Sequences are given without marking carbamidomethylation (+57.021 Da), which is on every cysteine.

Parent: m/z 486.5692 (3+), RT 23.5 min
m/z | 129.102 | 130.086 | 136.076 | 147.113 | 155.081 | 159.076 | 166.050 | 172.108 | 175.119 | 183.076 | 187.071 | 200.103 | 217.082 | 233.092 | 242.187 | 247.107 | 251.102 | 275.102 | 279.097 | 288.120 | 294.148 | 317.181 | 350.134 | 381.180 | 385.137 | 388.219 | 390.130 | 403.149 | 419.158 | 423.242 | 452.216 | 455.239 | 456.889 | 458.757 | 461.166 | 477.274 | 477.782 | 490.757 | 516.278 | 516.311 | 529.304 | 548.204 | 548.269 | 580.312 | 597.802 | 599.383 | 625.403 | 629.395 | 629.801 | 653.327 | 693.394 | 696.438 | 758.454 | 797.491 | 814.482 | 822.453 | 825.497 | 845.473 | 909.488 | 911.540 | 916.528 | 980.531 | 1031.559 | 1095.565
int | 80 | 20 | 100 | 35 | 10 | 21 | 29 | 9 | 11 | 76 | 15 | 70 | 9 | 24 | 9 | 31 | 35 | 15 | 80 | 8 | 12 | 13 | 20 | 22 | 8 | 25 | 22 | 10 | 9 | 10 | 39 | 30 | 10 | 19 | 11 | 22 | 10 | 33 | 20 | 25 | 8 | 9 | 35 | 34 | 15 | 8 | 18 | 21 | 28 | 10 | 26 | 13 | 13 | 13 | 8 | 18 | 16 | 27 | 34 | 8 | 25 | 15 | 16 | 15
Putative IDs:
#1 AQYDASELKASM[+15.9949]K, confident
PTMs: oxidation on M12 | Molecular formula: C61H100N16O23S | Monoisotopic mass: 1456.6868 Da | Matched intensity: 69% | Bonds covered: 10 of 12 | Observed mass: 1456.686 Da
Peak labels:
129.102: y1-H2O
130.086: y1-NH3
136.076: immonium Y
147.113: y1
159.076: internal AS
172.108: a2
183.076: b2-NH3
187.071: internal DA
200.103: b2
217.082: internal SE
242.187: internal LK
251.102: internal YD-CO
279.097: internal YD
288.120: internal ASE
294.148: y2
317.181: y3-CH4SO
350.134: internal YDA
381.180: y3
388.219: y4-CH4SO
403.149: internal DASE
423.242: y8-CH4SO++
452.216: y4
455.239: y8++
458.757: y9-CH4SO++
461.166: b4-NH3
490.757: y9++
516.311: y5-CH4SO
548.269: y10++
580.312: y5
597.802: y11-CH4SO++
629.395: y6-CH4SO
629.801: y11++
693.394: y6
845.473: y8-CH4SO

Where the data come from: The sample under study is from Homo sapiens. Experimental condition: clinical group: histologically normal; time: fetal; material: gut; extract: basic reversed-phase peptide fractionation; method: basic reversed-phase fractionation, LTQ Orbitrap Elite; fraction: 15. Precursor fragmentation: HCD.